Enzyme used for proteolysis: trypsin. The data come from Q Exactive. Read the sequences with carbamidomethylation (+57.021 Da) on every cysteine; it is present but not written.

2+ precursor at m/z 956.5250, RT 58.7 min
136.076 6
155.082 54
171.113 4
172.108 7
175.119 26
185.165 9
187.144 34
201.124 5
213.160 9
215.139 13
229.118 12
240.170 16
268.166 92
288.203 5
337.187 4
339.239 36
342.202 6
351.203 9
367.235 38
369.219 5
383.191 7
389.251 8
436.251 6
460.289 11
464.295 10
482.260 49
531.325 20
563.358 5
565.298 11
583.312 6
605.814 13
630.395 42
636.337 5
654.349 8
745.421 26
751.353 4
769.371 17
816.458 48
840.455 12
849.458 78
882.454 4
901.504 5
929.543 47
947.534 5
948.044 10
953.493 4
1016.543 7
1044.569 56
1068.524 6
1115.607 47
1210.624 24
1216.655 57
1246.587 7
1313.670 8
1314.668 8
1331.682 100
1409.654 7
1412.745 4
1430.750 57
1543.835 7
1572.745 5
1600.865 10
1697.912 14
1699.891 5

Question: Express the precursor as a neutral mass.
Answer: Taking the proton mass 1.00728 off the m/z and then multiplying by 2 gives 1911.035 Da.

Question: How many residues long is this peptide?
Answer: 19 residues.

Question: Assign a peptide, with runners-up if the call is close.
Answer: TLPGLVDTADLADVAATIR
Posterior probability: 99%
Could also be: -

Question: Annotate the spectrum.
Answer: 155.082 (int(PG)), 171.113 (int(GL)), 175.119 (y1), 185.165 (int(LV-CO)), 187.144 (a2), 201.124 (int(DL-CO)), 213.160 (int(LV)), 215.139 (b2), 229.118 (int(DL)), 268.166 (int(LPG)), 288.203 (y2), 351.203 (b4-H2O), 367.235 (int(PGLV)), 389.251 (y3), 460.289 (y4), 482.260 (int(PGLVD)), 531.325 (y5), 563.358 (b6-H2O), 583.312 (int(PGLVDT)), 630.395 (y6), 745.421 (y7), 816.458 (y8), 840.455 (y17-H2O++), 849.458 (y17++), 929.543 (y9), 1044.569 (y10), 1115.607 (y11), 1216.655 (y12), 1313.670 (y13-H2O), 1314.668 (y13-H2O isotope), 1331.682 (y13), 1412.745 (y14-H2O), 1430.750 (y14), 1543.835 (y15), 1600.865 (y16), 1697.912 (y17)

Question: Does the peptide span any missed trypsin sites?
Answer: No, none.

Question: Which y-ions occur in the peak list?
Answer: y1, y2, y3, y4, y5, y6, y7, y8, y9, y10, y11, y12, y13, y14, y15, y16 and y17.

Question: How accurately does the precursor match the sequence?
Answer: Calculation gives m/z 956.5229, hence an error of +2.2 ppm.

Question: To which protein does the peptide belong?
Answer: L-allo-threonine aldolase, PLP-dependent (itaE, Q0RTN8), residues 94 to 112.